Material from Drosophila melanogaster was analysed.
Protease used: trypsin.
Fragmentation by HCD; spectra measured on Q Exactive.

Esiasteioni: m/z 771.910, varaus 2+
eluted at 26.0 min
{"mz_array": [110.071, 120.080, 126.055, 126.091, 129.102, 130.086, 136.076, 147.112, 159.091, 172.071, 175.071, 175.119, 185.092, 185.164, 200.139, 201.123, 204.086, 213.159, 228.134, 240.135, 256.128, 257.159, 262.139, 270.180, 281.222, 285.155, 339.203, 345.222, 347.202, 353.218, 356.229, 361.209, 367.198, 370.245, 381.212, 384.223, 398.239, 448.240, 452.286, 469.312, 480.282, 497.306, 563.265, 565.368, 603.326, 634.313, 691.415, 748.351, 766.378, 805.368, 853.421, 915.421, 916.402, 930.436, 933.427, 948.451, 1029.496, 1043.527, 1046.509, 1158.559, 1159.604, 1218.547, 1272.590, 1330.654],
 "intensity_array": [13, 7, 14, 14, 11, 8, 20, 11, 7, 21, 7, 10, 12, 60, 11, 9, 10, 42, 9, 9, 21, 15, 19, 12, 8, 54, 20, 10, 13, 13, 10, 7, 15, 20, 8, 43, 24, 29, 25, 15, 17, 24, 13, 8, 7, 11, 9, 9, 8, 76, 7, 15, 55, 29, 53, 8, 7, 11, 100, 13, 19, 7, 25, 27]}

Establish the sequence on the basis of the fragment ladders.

The precursor has m/z 771.910 and charge 2+, which gives a neutral mass of 1541.805 Da.

y ladder from the C-terminus, baseline water + proton = 19.018:
y1 147.112: +128.094 = K
y2 262.139: +115.027 = D
y3 361.209: +99.070 = V
y4 448.240: +87.031 = S
y5 563.265: +115.025 = D
y7 748.351: +185.086 = perhaps A + N, or G + Q (order unknown)
y8 805.368: +57.017 = G
y9 933.427: +128.059 = Q
y10 1046.509: +113.082 = L/I
y11 1159.604: +113.095 = L/I
y13 1330.654: +171.050 = perhaps G + N (order unknown)
From the end of the y ladder to the whole peptide (MH+): 212.16 = perhaps L/I + V (order unknown)

Stepping through the b ions from the N-terminus, beginning from a proton (1.007):
b2 213.159: +212.152 = perhaps L/I + V (order unknown)
b3 270.180: +57.021 = G
b4 384.223: +114.043 = N
b5 497.306: +113.083 = L/I

Sequence with mass gaps: <gap 212.152>GNLLQG<gap 185.086>DSVDK. L stands for leucine or isoleucine, which have the same mass.

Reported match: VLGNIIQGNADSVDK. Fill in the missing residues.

VL accounts for the 212.152 gap (calc. 212.152).
NA accounts for the 185.086 gap (calc. 185.080).
Total: 1541.805 Da calculated, 1541.805 Da from the precursor.

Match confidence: firm, 99%
Peaks accounted for:
  147.112 y1
  262.139 y2
  361.209 y3
  448.240 y4
  563.265 y5
  748.351 y7
  805.368 y8
  933.427 y9
  1046.509 y10
  1159.604 y11
  1330.654 y13
  213.159 b2
  270.180 b3
  384.223 b4
  497.306 b5
  129.102 y1-H2O
  130.086 y1-NH3
  915.421 y9-H2O
  916.402 y9-NH3
  367.198 b4-NH3
  480.282 b5-NH3
  185.164 a2
  356.229 a4
  469.312 a5
  172.071 internal GN
  200.139 internal NI-CO
  228.134 internal NI
  285.155 internal LGN
  398.239 internal LGNI